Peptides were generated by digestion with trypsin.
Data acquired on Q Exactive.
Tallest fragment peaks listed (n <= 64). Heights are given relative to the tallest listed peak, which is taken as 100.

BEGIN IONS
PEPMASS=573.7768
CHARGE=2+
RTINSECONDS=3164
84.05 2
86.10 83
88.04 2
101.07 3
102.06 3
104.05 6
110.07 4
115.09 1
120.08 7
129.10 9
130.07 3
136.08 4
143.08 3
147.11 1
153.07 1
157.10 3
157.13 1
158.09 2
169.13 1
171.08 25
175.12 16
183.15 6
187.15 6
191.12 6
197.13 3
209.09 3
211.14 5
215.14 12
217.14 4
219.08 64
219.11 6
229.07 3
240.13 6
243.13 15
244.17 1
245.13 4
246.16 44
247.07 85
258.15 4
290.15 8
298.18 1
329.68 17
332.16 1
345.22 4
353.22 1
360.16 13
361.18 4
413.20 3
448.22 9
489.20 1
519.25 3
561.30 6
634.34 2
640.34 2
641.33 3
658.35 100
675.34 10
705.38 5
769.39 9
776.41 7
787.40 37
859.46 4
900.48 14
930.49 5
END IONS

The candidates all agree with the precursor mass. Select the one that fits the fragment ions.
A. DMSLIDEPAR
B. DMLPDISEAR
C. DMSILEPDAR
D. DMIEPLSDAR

DMIEPLSDAR, candidate D. b and y ions matched in the spectrum: 4 for A, 6 for B, 5 for C and 12 for D.

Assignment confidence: 0.99
Peaks accounted for: {"immonium E-H2O": 84.05, "immonium L/I": 86.10, "a1": 88.04, "immonium E": 102.06, "immonium M": 104.05, "y1-NH3": 158.09, "y1": 175.12, "int. PL-CO": 183.15, "int. PL": 211.14, "int. IE-CO": 215.14, "int. MI-CO": 217.14, "a2": 219.08, "b2-H2O": 229.07, "int. IE": 243.13, "int. MI": 245.13, "y2": 246.16, "b2": 247.07, "int. PLS": 298.18, "y6++": 329.68, "a3": 332.16, "b3": 360.16, "y3": 361.18, "int. PLSD": 413.20, "y4": 448.22, "b4": 489.20, "y5": 561.30, "y6-H2O": 640.34, "y6-NH3": 641.33, "y6": 658.35, "y7-H2O": 769.39, "y7": 787.40, "y8": 900.48}